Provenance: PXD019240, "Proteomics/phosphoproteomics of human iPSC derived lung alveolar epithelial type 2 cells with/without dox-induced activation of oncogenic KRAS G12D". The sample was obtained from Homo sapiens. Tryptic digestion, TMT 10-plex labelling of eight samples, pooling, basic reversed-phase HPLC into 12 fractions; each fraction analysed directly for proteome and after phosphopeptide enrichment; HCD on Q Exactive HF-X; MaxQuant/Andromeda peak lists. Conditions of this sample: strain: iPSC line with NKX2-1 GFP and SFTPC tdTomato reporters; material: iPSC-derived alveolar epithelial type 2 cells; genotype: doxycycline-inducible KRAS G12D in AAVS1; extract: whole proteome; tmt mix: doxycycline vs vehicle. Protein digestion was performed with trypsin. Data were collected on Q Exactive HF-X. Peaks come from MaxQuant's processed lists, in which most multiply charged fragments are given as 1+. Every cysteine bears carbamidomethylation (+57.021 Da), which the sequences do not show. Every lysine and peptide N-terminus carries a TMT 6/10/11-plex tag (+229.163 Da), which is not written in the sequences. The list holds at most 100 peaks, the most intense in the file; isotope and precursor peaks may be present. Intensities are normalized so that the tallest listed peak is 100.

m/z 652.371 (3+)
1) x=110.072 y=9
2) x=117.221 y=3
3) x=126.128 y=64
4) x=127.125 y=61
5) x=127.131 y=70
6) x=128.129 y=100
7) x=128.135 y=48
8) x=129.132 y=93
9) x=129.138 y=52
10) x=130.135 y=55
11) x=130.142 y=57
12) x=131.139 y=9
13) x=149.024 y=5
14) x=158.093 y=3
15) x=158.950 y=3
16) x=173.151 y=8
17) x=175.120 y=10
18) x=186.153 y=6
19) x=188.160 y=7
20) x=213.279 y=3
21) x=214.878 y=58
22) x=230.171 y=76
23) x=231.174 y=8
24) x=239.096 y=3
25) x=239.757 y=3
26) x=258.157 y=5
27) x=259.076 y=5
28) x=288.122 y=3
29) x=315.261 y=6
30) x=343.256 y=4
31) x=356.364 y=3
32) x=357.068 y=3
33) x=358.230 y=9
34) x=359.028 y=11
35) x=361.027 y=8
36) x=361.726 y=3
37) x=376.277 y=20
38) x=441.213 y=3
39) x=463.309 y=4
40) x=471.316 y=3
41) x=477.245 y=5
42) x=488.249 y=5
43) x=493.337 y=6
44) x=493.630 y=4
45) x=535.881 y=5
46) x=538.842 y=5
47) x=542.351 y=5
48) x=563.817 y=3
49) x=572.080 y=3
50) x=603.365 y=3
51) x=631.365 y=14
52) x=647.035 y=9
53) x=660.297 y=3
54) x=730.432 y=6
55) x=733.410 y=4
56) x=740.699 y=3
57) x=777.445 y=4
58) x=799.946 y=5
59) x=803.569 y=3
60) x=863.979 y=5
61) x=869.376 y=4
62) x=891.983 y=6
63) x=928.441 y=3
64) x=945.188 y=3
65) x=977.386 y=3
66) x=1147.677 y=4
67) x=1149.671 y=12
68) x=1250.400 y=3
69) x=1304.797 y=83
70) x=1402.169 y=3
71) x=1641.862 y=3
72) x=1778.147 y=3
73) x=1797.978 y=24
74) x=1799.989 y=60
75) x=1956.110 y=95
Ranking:
* QLAQKYNCDK [98%]
Modified residues: only the fixed ones
Elemental formula: C77[13C]12H146N19[15N]3O24S
Bond coverage: 6 of 9
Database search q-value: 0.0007
Protein match: Ubiquitin-ribosomal protein eL40 fusion protein (UBA52, P62987)
Position in protein: 84-93
Stretches of unproven order: Q4-K5, Y6-N7, C8-D9
Assignments: reporter (126.128) | reporter (127.125) | reporter (127.131) | reporter (128.129) | reporter (128.135) | reporter (129.132) | reporter (129.138) | reporter (130.135) | reporter (130.142) | reporter (131.139) | intact tag (230.171) | intact tag isotope (231.174) | b1+ (358.230) | y1+ (376.277) | b2+ (471.316) | b3+ (542.351) | y5+ (928.441) | b7+ (1304.797)